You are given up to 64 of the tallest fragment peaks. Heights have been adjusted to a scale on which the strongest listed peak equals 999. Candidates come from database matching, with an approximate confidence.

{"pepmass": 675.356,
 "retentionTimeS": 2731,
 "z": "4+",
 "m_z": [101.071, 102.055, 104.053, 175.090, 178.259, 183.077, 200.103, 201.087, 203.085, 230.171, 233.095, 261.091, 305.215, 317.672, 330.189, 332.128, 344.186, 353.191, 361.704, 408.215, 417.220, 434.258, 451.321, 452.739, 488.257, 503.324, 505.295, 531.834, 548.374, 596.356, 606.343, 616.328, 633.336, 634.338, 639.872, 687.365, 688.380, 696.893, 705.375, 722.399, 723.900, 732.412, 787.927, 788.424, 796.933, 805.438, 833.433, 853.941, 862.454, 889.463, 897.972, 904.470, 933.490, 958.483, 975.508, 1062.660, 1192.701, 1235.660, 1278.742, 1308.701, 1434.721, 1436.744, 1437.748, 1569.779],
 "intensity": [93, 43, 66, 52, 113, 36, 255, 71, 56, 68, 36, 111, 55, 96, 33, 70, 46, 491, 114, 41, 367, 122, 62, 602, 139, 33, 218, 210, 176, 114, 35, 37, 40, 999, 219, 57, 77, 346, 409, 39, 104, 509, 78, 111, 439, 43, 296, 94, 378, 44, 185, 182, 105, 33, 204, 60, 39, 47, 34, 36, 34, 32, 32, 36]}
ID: [+304.2071]-EAEAQAAMEANSEGSLTRPK[+304.2071] (confidence 99%)
Mods: a TMTpro tag on the N-terminus and a TMTpro tag on K20; Formula: C100[13C]14H190N28[15N]4O40S; Theoretical neutral mass: 2697.3889 Da; Organism: Mus musculus
Annotated peaks:
| m/z | ion |
|---|---|
| 451.321 | y1 |
| 548.374 | y2 |
| 503.324 | y6^2 |
| 1062.660 | y7 |
| 531.834 | y7^2 |
| 596.356 | y8^2 |
| 1278.742 | y9 |
| 639.872 | y9^2 |
| 696.893 | y10^2 |
| 732.412 | y11^2 |
| 796.933 | y12^2 |
| 862.454 | y13^2 |
| 897.972 | y14^2 |
| 933.490 | y15^2 |
| 434.258 | b1 |
| 505.295 | b2 |
| 634.338 | b3 |
| 705.375 | b4 |
| 833.433 | b5 |
| 904.470 | b6 |
| 975.508 | b7 |
| 688.380 | y10-NH3^2 |
| 723.900 | y11-NH3^2 |
| 787.927 | y12-H2O^2 |
| 788.424 | y12-NH3^2 |
| 853.941 | y13-NH3^2 |
| 889.463 | y14-NH3^2 |
| 616.328 | b3-H2O |
| 687.365 | b4-H2O |
| 958.483 | b7-NH3 |
| 606.343 | a3 |
| 805.438 | a5 |
| 175.090 | AM-CO internal |
| 183.077 | AE-H2O internal |
| 200.103 | AQ internal |
| 201.087 | AE internal |
| 203.085 | AM internal |
| 233.095 | ME-CO internal |
| 261.091 | ME internal |
| 332.128 | AME internal |
| 101.071 | imm(Q) |
| 102.055 | imm(E) |
| 104.053 | imm(M) |
| 305.215 | whole tag |

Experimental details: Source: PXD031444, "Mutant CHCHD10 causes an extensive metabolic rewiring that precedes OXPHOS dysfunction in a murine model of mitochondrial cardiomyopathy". The sample derives from Mus musculus. Conditions of this sample: material: heart. Cleaved with trypsin. Spectra from Orbitrap Fusion Lumos, fragmentation method HCD.